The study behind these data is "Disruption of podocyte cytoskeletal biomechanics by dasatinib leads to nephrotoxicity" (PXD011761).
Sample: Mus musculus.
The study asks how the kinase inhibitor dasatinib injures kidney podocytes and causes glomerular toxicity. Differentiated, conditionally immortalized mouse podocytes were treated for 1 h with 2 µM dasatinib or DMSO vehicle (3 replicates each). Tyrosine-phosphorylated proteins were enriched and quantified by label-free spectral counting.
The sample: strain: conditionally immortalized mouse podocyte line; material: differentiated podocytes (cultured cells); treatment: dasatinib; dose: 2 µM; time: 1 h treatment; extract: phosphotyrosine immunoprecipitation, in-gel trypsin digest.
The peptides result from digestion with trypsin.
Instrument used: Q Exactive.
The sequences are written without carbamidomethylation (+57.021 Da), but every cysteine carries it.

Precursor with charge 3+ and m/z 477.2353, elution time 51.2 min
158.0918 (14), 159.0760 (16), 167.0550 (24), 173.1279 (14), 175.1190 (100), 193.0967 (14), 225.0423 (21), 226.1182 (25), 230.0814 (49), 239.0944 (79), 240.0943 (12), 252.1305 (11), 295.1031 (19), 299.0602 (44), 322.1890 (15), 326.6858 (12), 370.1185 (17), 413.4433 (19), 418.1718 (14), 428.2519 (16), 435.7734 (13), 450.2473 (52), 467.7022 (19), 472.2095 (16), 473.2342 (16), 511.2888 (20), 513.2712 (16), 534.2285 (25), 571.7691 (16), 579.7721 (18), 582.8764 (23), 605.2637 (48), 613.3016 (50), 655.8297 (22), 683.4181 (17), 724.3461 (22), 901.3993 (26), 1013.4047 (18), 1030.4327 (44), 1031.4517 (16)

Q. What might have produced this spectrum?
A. TGIKECQYQFR
Conf.: near certain

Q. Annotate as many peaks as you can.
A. 158.0918 y1-NH3, 159.0760 b2, 175.1190 y1, 322.1890 y2, 428.2519 int(GIKE), 450.2473 y3, 511.2888 b5-H2O, 579.7721 y8²⁺, 613.3016 y4, 655.8297 y10-H2O²⁺, 724.3461 y5-NH3, 901.3993 y6, 1013.4047 y7-NH3, 1030.4327 y7

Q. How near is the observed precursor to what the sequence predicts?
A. Calculation gives m/z 477.2346, hence an error of +1.5 ppm.

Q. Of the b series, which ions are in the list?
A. b2.

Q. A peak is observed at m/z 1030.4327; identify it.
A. The peak at m/z 1030.4327 comes from y7, that is, the last 7 residues (ECQYQFR), charge 1+.